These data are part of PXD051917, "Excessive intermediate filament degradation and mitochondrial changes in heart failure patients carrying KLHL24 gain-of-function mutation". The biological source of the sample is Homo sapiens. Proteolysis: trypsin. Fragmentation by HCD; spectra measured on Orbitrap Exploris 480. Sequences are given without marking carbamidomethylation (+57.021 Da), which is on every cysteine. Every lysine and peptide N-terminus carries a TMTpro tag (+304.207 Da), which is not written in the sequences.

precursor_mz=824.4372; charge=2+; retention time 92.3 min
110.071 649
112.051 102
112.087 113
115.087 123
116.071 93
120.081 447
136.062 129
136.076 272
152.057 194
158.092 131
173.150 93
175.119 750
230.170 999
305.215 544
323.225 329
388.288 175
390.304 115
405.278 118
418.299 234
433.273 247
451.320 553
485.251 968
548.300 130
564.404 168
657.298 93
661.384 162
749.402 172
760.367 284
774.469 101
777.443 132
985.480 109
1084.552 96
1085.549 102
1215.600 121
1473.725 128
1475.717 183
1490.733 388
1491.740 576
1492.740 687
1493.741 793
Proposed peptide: QGSTVTLGDFYR
Confidence: 90%
PTMs: only the fixed ones
Molecular formula: C67[13C]7H115N17[15N]2O23
Calculated mass: 1646.8589 Da
Explained intensity: 33%
Cleavages seen: 5 of 11
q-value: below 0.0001
Source protein: Immunoglobulin-like domain-containing receptor 2 (ILDR2, Q71H61)
Measured neutral mass: 1646.860 Da
Order taken from the database: G2-V5, T6-L7, G8-D9, F10-Y11
Assigned peaks:
immonium R-17: 112.087
immonium F: 120.081
immonium Y: 136.076
y1-17: 158.092
y1: 175.119
whole tag: 305.215
a1: 405.278
b1: 433.273
y3: 485.251
y5: 657.298
b5: 777.443
y11: 1215.600